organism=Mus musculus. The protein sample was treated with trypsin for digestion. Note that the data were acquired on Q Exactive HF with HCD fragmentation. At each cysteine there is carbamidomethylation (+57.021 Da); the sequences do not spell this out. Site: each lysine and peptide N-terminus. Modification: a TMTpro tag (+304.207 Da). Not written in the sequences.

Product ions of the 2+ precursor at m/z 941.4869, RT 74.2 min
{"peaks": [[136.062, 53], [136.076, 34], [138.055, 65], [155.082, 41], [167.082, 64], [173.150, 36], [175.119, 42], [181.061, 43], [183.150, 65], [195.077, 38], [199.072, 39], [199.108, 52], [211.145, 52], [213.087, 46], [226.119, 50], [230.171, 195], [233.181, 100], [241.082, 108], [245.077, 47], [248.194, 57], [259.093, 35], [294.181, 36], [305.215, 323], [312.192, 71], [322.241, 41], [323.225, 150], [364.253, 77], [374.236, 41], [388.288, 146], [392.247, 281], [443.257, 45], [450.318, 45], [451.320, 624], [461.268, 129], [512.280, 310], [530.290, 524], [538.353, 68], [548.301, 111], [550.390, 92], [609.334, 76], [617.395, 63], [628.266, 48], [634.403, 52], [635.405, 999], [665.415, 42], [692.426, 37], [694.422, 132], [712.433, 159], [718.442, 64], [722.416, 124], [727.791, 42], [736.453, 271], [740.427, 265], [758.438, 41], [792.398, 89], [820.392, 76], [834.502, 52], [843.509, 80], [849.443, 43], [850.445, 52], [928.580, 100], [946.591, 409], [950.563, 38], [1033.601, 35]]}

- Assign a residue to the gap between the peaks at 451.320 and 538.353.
  Subtraction gives 87.033, which matches the residue mass of serine (S) (87.032).

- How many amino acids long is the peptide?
  It contains 11 residues.

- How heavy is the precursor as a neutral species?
  The calculation (m/z − 1.00728) × 2 returns 1880.959 Da.

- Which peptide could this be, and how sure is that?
  - SS[+79.9663]S[+79.9663]PIPLTPSK (prob. 0.90)
- SS[+79.9663]SPIPLT[+79.9663]PSK (prob. 0.05)
The doubt is over which residue is modified.

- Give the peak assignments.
  635.405 [y3]; 451.320 [y1]; 946.591 [y6]; 305.215 [cleaved tag]; 392.247 [b1]; 736.453 [y4]; 461.268 [b2-H3PO4]; 928.580 [y6-H2O]; 364.253 [a1]; 312.192 [int PLT]; 538.353 [y2]; 183.150 [int PI-CO]; 718.442 [y4-H2O]; 617.395 [y3-H2O]; 199.108 [int TP]; 211.145 [int PI]; 628.266 [b3-H3PO4]; 294.181 [int PLT-H2O]

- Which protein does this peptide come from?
  MSL complex subunit 3 (Msl3, Q9WVG9), residues 402 to 412.

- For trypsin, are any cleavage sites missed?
  The peptide contains none.